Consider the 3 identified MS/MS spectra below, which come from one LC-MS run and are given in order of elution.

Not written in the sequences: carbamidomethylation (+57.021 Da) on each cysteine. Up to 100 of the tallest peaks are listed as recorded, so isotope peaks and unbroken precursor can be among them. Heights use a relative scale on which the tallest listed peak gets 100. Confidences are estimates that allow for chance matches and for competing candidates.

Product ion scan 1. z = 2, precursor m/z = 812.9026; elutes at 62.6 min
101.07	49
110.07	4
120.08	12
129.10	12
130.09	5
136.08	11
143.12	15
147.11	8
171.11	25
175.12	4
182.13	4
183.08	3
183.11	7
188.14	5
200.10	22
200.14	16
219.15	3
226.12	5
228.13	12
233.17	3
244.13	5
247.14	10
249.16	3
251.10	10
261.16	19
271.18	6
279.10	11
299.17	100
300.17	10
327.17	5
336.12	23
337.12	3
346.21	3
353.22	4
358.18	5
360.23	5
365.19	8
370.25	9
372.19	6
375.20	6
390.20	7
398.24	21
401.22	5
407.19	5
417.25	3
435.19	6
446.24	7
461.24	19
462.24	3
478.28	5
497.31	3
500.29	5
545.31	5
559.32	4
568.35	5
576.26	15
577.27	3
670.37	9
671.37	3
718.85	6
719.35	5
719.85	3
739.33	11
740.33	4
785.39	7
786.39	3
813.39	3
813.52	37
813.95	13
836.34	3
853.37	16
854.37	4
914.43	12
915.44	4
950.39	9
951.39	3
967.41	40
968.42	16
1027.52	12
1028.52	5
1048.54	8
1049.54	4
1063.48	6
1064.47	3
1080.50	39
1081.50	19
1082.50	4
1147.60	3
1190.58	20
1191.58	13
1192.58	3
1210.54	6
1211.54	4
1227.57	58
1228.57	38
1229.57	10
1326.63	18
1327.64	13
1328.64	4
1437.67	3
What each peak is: 147.11 [y(1)+ +K]; 261.16 [y(2)+ +N]; 390.20 [y(3)+ +E]; 461.24 [y(4)+ +A]; 576.26 [y(5)+ +D]; 739.33 [y(6)+ +Y]; 853.37 [y(7)+ +N]; 967.41 [y(8)+ +N]; 1080.50 [y(9)+ +L]; 1227.57 [y(10)+ +F]; 1326.63 [y(11)+ +V]; 171.11 [b(2)+ +VA]; 299.17 [b(3)+ +Q]; 398.24 [b(4)+ +V]; 545.31 [b(5)+ +F]; 129.10 [y(1)-H2O+]; 130.09 [y(1)-NH3+]; 244.13 [y(2)-NH3+]; 372.19 [y(3)-H2O+]; 836.34 [y(7)-NH3+]; 950.39 [y(8)-NH3+]; 1063.48 [y(9)-NH3+]; 1210.54 [y(10)-NH3+]; 1437.67 [y(12)-NH3+]; 718.85 [y(12)-H2O++]; 143.12 [a(2)+]; 271.18 [a(3)+]; 370.25 [a(4)+]; 200.10 [int(AQ)]; 200.14 [int(QV-CO)]; 219.15 [int(VF-CO)]; 228.13 [int(QV)]; 247.14 [int(VF)]; 251.10 [int(YD-CO)]; 279.10 [int(YD)]; 360.23 [int(VFL)]; 375.20 [int(QVF)]; 446.24 [int(AQVF)]; 101.07 [imm. Q]; 120.08 [imm. F]; 136.08 [imm. Y]; 300.17 [b(3)+ isotope]; 462.24 [y(4)+ isotope]; 577.27 [y(5)+ isotope]; 719.35 [y(12)-H2O++ isotope]; 719.85 [y(12)-H2O++ 2nd isotope]; 740.33 [y(6)+ isotope]; 854.37 [y(7)+ isotope]; 951.39 [y(8)-NH3+ isotope]; 968.42 [y(8)+ isotope]; 1081.50 [y(9)+ isotope]; 1082.50 [y(9)+ 2nd isotope]; 1211.54 [y(10)-NH3+ isotope]; 1228.57 [y(10)+ isotope]; 1229.57 [y(10)+ 2nd isotope]; 1327.64 [y(11)+ isotope]; 1328.64 [y(11)+ 2nd isotope]
Best candidate: VAQVFLNNYDAENK (firm, 99%)
Bond coverage: 12 of 13

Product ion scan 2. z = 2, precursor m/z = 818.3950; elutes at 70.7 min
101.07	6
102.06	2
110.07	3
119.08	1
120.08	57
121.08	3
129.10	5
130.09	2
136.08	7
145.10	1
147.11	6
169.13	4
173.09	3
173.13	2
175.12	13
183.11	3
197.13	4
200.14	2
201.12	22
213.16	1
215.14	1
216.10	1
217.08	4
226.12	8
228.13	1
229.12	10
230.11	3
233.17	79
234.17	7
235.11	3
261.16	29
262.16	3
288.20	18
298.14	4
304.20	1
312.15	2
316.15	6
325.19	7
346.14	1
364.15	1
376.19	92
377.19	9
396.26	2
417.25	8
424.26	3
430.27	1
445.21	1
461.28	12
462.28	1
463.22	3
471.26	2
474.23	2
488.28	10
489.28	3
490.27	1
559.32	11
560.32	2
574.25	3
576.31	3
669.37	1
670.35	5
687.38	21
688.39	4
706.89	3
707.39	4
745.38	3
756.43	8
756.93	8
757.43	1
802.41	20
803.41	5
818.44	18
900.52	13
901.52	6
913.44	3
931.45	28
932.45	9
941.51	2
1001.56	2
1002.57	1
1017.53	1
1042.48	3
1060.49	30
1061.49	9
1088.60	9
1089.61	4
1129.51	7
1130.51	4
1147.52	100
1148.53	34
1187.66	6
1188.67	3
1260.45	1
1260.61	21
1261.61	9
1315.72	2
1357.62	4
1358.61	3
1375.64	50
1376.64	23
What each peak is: 175.12 [y(1)+ +R]; 288.20 [y(2)+ +L]; 417.25 [y(3)+ +E]; 488.28 [y(4)+ +A]; 559.32 [y(5)+ +A]; 687.38 [y(6)+ +Q]; 802.41 [y(7)+ +D]; 931.45 [y(8)+ +E]; 1060.49 [y(9)+ +E]; 1147.52 [y(10)+ +S]; 1260.61 [y(11)+ +I]; 1375.64 [y(12)+ +D]; 261.16 [b(2)+ +FI]; 376.19 [b(3)+ +D]; 489.28 [b(4)+ +I]; 576.31 [b(5)+ +S]; 669.37 [y(6)-H2O+]; 670.35 [y(6)-NH3+]; 913.44 [y(8)-H2O+]; 1042.48 [y(9)-H2O+]; 1129.51 [y(10)-H2O+]; 1357.62 [y(12)-H2O+]; 471.26 [b(4)-H2O+]; 233.17 [a(2)+]; 461.28 [a(4)+]; 173.13 [int(IS-CO)]; 183.11 [int(IS-H2O)]; 201.12 [int(IS)]; 217.08 [int(SE)]; 229.12 [int(ID)]; 298.14 [int(DIS-H2O)]; 316.15 [int(DIS)]; 101.07 [imm. Q]; 102.06 [imm. E]; 120.08 [imm. F]; 121.08 [imm. F isotope]; 234.17 [a(2)+ isotope]; 262.16 [b(2)+ isotope]; 377.19 [b(3)+ isotope]; 462.28 [a(4)+ isotope]; 560.32 [y(5)+ isotope]; 688.39 [y(6)+ isotope]; 803.41 [y(7)+ isotope]; 932.45 [y(8)+ isotope]; 1061.49 [y(9)+ isotope]; 1130.51 [y(10)-H2O+ isotope]; 1148.53 [y(10)+ isotope]; 1261.61 [y(11)+ isotope]; 1358.61 [y(12)-H2O+ isotope]; 1376.64 [y(12)+ isotope]
Best candidate: FIDISEEDQAAELR (firm, 99%)
Bond coverage: 12 of 13

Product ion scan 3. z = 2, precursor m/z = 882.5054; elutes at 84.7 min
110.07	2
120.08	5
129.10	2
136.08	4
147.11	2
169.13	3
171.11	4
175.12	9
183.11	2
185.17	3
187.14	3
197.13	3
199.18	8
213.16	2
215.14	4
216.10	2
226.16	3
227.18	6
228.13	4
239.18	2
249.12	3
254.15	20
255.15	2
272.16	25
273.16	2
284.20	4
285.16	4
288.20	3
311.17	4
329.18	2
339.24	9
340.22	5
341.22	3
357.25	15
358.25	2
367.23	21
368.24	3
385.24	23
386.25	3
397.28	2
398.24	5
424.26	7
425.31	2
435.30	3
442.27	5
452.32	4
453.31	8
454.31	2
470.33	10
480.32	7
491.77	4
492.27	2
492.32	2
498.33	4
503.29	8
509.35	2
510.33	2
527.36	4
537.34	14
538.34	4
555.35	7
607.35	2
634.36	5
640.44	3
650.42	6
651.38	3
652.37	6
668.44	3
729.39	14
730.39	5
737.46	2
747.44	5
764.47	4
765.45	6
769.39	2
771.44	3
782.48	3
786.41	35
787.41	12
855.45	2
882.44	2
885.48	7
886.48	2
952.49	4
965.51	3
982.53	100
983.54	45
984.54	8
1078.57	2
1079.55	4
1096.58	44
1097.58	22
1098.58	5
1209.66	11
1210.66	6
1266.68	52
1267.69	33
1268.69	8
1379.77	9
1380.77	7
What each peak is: 175.12 [y(1)+ +R]; 288.20 [y(2)+ +I]; 503.29 [y(4)+ +SQ]; 729.39 [y(6)+ +PE]; 786.41 [y(7)+ +G]; 885.48 [y(8)+ +V]; 982.53 [y(9)+ +P]; 491.77 [y(9)++]; 1096.58 [y(10)+ +N]; 1209.66 [y(11)+ +L]; 1266.68 [y(12)+ +G]; 1379.77 [y(13)+ +I]; 171.11 [b(2)+ +LG]; 272.16 [b(3)+ +T]; 385.24 [b(4)+ +L]; 498.33 [b(5)+ +I]; 555.35 [b(6)+ +G]; 668.44 [b(7)+ +L]; 782.48 [b(8)+ +N]; 769.39 [y(7)-NH3+]; 965.51 [y(9)-NH3+]; 1078.57 [y(10)-H2O+]; 1079.55 [y(10)-NH3+]; 254.15 [b(3)-H2O+]; 367.23 [b(4)-H2O+]; 480.32 [b(5)-H2O+]; 537.34 [b(6)-H2O+]; 650.42 [b(7)-H2O+]; 764.47 [b(8)-H2O+]; 765.45 [b(8)-NH3+]; 357.25 [a(4)+]; 470.33 [a(5)+]; 527.36 [a(6)+]; 640.44 [a(7)+]; 169.13 [int(PV-CO)]; 187.14 [int(TL-CO)]; 197.13 [int(PV)]; 199.18 [int(LI-CO)]; 215.14 [int(TL)]; 216.10 [int(SQ)]; 227.18 [int(LI)]; 228.13 [int(LN)]; 284.20 [int(LIG)]; 285.16 [int(GLN)]; 311.17 [int(NPV)]; 329.18 [int(SQI)]; 397.28 [int(LIGL)]; 398.24 [int(IGLN)]; 424.26 [int(LNPV)]; 255.15 [b(3)-H2O+ isotope]; 273.16 [b(3)+ isotope]; 358.25 [a(4)+ isotope]; 368.24 [b(4)-H2O+ isotope]; 386.25 [b(4)+ isotope]; 492.27 [y(9)++ isotope]; 538.34 [b(6)-H2O+ isotope]; 730.39 [y(6)+ isotope]; 787.41 [y(7)+ isotope]; 886.48 [y(8)+ isotope]; 983.54 [y(9)+ isotope]; 984.54 [y(9)+ 2nd isotope]; 1097.58 [y(10)+ isotope]; 1098.58 [y(10)+ 2nd isotope]; 1210.66 [y(11)+ isotope]; 1267.69 [y(12)+ isotope]; 1268.69 [y(12)+ 2nd isotope]; 1380.77 [y(13)+ isotope]
Best candidate: LGTLIGLNPVGPESQIR (firm, 99%)
Bond coverage: 13 of 16

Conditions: Taxon: Homo sapiens. The data were collected using HCD fragmentation.